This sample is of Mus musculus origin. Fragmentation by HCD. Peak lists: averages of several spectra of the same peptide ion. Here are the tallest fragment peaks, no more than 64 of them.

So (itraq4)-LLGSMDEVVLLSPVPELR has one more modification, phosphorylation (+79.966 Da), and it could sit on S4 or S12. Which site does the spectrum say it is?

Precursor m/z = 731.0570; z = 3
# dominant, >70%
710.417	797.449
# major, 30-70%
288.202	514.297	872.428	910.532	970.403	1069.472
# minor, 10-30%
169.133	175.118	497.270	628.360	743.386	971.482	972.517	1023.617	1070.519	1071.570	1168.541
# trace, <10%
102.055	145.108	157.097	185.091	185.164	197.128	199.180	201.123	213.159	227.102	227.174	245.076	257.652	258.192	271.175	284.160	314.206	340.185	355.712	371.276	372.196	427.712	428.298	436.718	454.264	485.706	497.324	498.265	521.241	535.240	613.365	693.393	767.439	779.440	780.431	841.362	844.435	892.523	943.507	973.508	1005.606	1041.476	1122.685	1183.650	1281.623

S4, not S12, is consistent with y7 at 797.449, b7 at 970.403 and b8 at 1069.472. S4 carries the modification: (itraq4)-LLGS(ph)MDEVVLLSPVPELR.

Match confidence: 99%
Annotated peaks: 175.118 is y1; 288.202 is y2; 514.297 is y4; 257.652 is y4^2+; 613.365 is y5; 710.417 is y6; 355.712 is y6^2+; 797.449 is y7; 910.532 is y8; 1023.617 is y9; 1122.685 is y10; 258.192 is b1; 371.276 is b2; 428.298 is b3; 841.362 is b6; 970.403 is b7; 1069.472 is b8; 1168.541 is b9; 1281.623 is b10; 271.175 is y2-NH3; 497.270 is y4-NH3; 693.393 is y6-NH3; 779.440 is y7-H2O; 892.523 is y8-H2O; 1005.606 is y9-H2O; 497.324 is b4-H3PO4; 628.360 is b5-H3PO4; 743.386 is b6-H3PO4; 872.428 is b7-H3PO4; 1183.650 is b10-H3PO4; 1041.476 is a8; 157.097 is int(SP-CO); 169.133 is int(PV-CO); 185.091 is int(SP); 185.164 is int(VL-CO); 197.128 is int(PV); 199.180 is int(LL-CO); 201.123 is int(LS); 213.159 is int(VL); 227.102 is int(PE); 227.174 is int(LL); 245.076 is int(DE); 284.160 is int(SPV); 314.206 is int(LLS); 340.185 is int(PEL); 102.055 is immonium E; 145.108 is whole tag; 498.265 is y4-NH3 M+1